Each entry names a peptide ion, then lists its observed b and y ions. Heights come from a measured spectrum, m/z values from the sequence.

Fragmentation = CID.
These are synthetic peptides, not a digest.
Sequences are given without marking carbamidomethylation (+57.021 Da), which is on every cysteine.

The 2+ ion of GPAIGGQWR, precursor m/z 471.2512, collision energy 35
[
155.0815 <5> b2
175.1190 <1> y1
226.1186 <19> b3
339.2027 <22> b4
361.1983 <4> y2
394.2141 <1> y7^2
396.2242 <7> b5
442.7405 <3> y8^2
453.2456 <3> b6
489.2568 <2> y3
546.2783 <18> y4
581.3042 <1> b7
603.2997 <100> y5
716.3839 <20> y6
767.3835 <1> b8
787.4210 <8> y7
]

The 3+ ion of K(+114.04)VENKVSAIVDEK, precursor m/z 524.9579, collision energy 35
[
245.6290 <5> y4^2
276.1554 <29> y2
302.1711 <6> y5^2
337.6896 <3> y6^2
342.2136 <18> b2
357.2007 <9> b5^2
381.2056 <18> y7^2
391.1823 <18> y3
406.7349 <54> b6^2
430.7398 <13> y8^2
450.2509 <47> b7^2
471.2562 <34> b3
485.7694 <42> b8^2
490.2508 <78> y4
494.7873 <17> y9^2
542.3115 <57> b9^2
551.8088 <18> y10^2
585.2991 <25> b4
591.8457 <23> b10^2
603.3348 <56> y5
616.3301 <41> y11^2
649.3591 <75> b11^2
665.8643 <23> y12^2
674.3719 <47> y6
713.3940 <51> b5
761.4039 <100> y7
812.4625 <17> b6
860.4724 <12> y8
899.4945 <3> b7
970.5316 <7> b8
]

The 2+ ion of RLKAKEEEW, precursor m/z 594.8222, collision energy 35
[
205.0972 <5> y1
270.1924 <5> b2
299.2134 <2> b5^2
334.1397 <2> y2
363.7347 <2> b6^2
398.2874 <6> b3
428.2560 <10> b7^2
463.1823 <1> y3
469.3245 <6> b4
492.7773 <100> b8^2
516.7717 <1> y8^2
597.4195 <3> b5
720.3199 <3> y5
726.4621 <11> b6
791.3570 <4> y6
855.5047 <16> b7
919.4520 <1> y7
984.5472 <5> b8
1032.5360 <2> y8
]

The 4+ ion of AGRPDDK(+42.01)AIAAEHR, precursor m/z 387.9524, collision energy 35
[
129.0659 <2> b2
143.0871 <3> b3^2
156.5926 <23> y2^2
175.1190 <4> y1
221.1139 <1> y3^2
232.7978 <2> y6^3
249.1270 <5> b5^2
256.6324 <17> y4^2
285.1670 <10> b3
292.1510 <51> y5^2
306.6404 <16> b6^2
312.1779 <13> y2
313.1786 <35> y8^3
322.8383 <1> b9^3
346.5173 <4> b10^3
348.6930 <90> y6^2
351.5210 <46> y9^3
370.1964 <3> b11^3
382.2197 <5> b4
391.6932 <3> b7^2
413.2106 <4> b12^3
422.2142 <13> y11^3
427.2118 <32> b8^2
441.2205 <14> y3
458.8969 <1> b13^3
469.2643 <20> y8^2
474.2479 <29> y12^3
483.7538 <13> b9^2
493.2551 <100> y13^3
497.2467 <21> b5
512.2576 <29> y4
519.2723 <5> b10^2
526.7778 <7> y9^2
554.7909 <2> b11^2
583.2947 <59> y5
584.2913 <18> y10^2
612.2736 <10> b6
632.8177 <2> y11^2
696.3787 <2> y6
782.3792 <3> b7
853.4163 <2> b8
]

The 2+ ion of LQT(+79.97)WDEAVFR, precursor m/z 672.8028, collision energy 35
[
242.1499 <34> b2
311.1714 <2> y5^2
322.1874 <56> y2
421.2558 <27> y3
423.1639 <34> b3
461.7245 <4> y7^2
492.2929 <40> y4
609.2432 <20> b4
616.2608 <49> y9^2
621.3355 <47> y5
724.2702 <24> b5
736.3624 <100> y6
853.3128 <7> b6
922.4418 <94> y7
924.3499 <5> b7
1023.4183 <7> b8
1103.4558 <68> y8
1170.4867 <6> b9
]

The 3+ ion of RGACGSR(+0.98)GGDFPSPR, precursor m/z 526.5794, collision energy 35
[
228.6319 <14> y4^2
272.1717 <6> y2
285.1670 <1> b3
295.1292 <2> b6^2
302.1661 <12> y5^2
359.2037 <8> y3
373.6718 <14> b7^2
388.1903 <2> y7^2
402.1825 <7> b8^2
416.7010 <10> y8^2
430.6932 <3> b9^2
445.1976 <5> b4
456.2565 <100> y4
488.2067 <21> b10^2
495.2436 <7> y9^2
502.2191 <6> b5
538.7596 <8> y10^2
561.7409 <41> b11^2
589.2511 <14> b6
603.3250 <19> y5
610.2673 <3> b12^2
653.7833 <5> b13^2
718.3519 <6> y6
746.3362 <7> b7
775.3734 <9> y7
803.3577 <1> b8
832.3948 <30> y8
975.4061 <7> b10
1122.4745 <4> b11
]

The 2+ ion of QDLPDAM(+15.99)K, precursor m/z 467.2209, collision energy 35
[
147.1128 <2> y1
244.0928 <9> b2
289.1361 <41> y5^2
294.1482 <8> y2
345.6782 <6> y6^2
357.1768 <15> b3
365.1853 <14> y3
403.1917 <2> y7^2
454.2296 <5> b4
480.2122 <13> y4
569.2566 <4> b5
577.2650 <100> y5
690.3491 <11> y6
787.3291 <1> b7
805.3760 <2> y7
]

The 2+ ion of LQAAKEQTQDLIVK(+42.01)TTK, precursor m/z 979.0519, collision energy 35
[
313.1870 <12> b3
349.2082 <19> y3
384.2242 <18> b4
435.7376 <6> b8^2
499.7669 <1> b9^2
512.3191 <7> b5
519.3137 <49> y4
557.2804 <5> b10^2
594.8453 <1> y10^2
613.8224 <4> b11^2
618.3821 <49> y5
641.3617 <24> b6
670.3644 <2> b12^2
719.8986 <4> b13^2
723.3959 <1> y12^2
731.4662 <22> y6
769.4203 <22> b7
787.4434 <54> y13^2
822.9620 <40> y14^2
844.5502 <56> y7
855.4753 <5> b15^2
858.4805 <100> y15^2
870.4680 <16> b8
905.9991 <11> b16^2
922.5098 <8> y16^2
959.5771 <25> y8
998.5266 <7> b9
1087.6357 <29> y9
1113.5535 <30> b10
1188.6835 <46> y10
1226.6376 <11> b11
1316.7421 <30> y11
1339.7216 <28> b12
1438.7900 <41> b13
1445.7845 <75> y12
1573.8795 <20> y13
1608.8955 <20> b14
1644.9166 <3> y14
1709.9432 <3> b15
1715.9537 <7> y15
1810.9908 <2> b16
]

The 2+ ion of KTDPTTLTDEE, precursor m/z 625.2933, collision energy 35
[
230.1499 <1> b2
277.1030 <8> y2
345.1768 <16> b3
392.1300 <13> y3
429.7320 <3> b8^2
442.2296 <2> b4
487.2455 <3> b9^2
493.1776 <51> y4
543.2773 <27> b5
551.7668 <32> b10^2
606.2617 <29> y5
644.3250 <32> b6
707.3094 <16> y6
757.4091 <100> b7
808.3571 <2> y7
858.4567 <42> b8
905.4099 <20> y8
973.4836 <25> b9
1020.4368 <4> y9
1102.5262 <36> b10
]

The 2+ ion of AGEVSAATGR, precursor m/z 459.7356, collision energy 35
[
175.1190 <17> y1
232.1404 <18> y2
258.1085 <30> b3
281.6508 <2> y6^2
331.1850 <8> y7^2
333.1881 <22> y3
357.1768 <52> b4
395.7063 <12> y8^2
404.2252 <46> y4
424.2170 <12> y9^2
444.2089 <33> b5
475.2623 <42> y5
515.2460 <21> b6
562.2944 <100> y6
586.2831 <16> b7
661.3628 <30> y7
687.3308 <10> b8
744.3522 <5> b9
790.4053 <3> y8
847.4268 <1> y9
]

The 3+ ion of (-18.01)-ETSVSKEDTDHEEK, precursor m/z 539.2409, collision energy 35
[
213.0870 <3> b2
271.6321 <27> y4^2
276.1554 <16> y2
300.1190 <6> b3
329.1456 <6> y5^2
372.1821 <5> b7^2
379.6694 <60> y6^2
399.1874 <11> b4
405.1980 <10> y3
429.6956 <5> b8^2
437.1829 <22> y7^2
480.2195 <4> b9^2
486.2195 <16> b5
501.7042 <15> y8^2
542.2569 <7> y4
565.7516 <23> y9^2
606.2624 <23> b11^2
609.2676 <100> y10^2
614.3144 <5> b6
657.2839 <27> y5
658.8019 <26> y11^2
670.7837 <54> b12^2
702.3179 <29> y12^2
735.3050 <73> b13^2
743.3570 <23> b7
752.8417 <2> y13^2
758.3315 <13> y6
858.3840 <46> b8
873.3585 <7> y7
1002.4011 <12> y8
1074.4586 <14> b10
]

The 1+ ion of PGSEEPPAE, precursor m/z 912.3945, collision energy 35
[
316.1503 <10> y3
371.1561 <1> b4
413.2031 <100> y4
500.1987 <9> b5
542.2457 <2> y5
597.2515 <14> b6
694.3043 <2> b7
765.3414 <29> b8
815.3417 <6> y8
]

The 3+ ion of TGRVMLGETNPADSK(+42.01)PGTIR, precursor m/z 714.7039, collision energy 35
[
272.1661 <3> y5^2
288.2030 <3> y2
357.2189 <2> y6^2
389.2507 <2> y3
400.7349 <2> y7^2
414.2459 <1> b4
446.2722 <3> y4
458.2484 <1> y8^2
473.2448 <2> b9^2
530.2662 <10> b10^2
542.2933 <20> y10^2
543.3250 <100> y5
545.2864 <4> b5
578.7926 <3> b11^2
599.3148 <3> y11^2
614.3112 <14> b12^2
649.8386 <4> y12^2
658.3705 <6> b6
671.8246 <15> b13^2
742.8706 <3> y14^2
800.4625 <96> y7
844.4346 <5> b8
848.9198 <2> b16^2
877.4305 <4> b17^2
914.4671 <2> y17^2
915.4894 <10> y8
927.9543 <6> b18^2
945.4822 <3> b9
984.4964 <6> b19^2
986.5266 <3> y9
1059.5251 <12> b10
1083.5793 <8> y10
1227.6150 <1> b12
1298.6699 <1> y12
1342.6420 <1> b13
1429.6740 <1> b14
1599.7795 <1> b15
]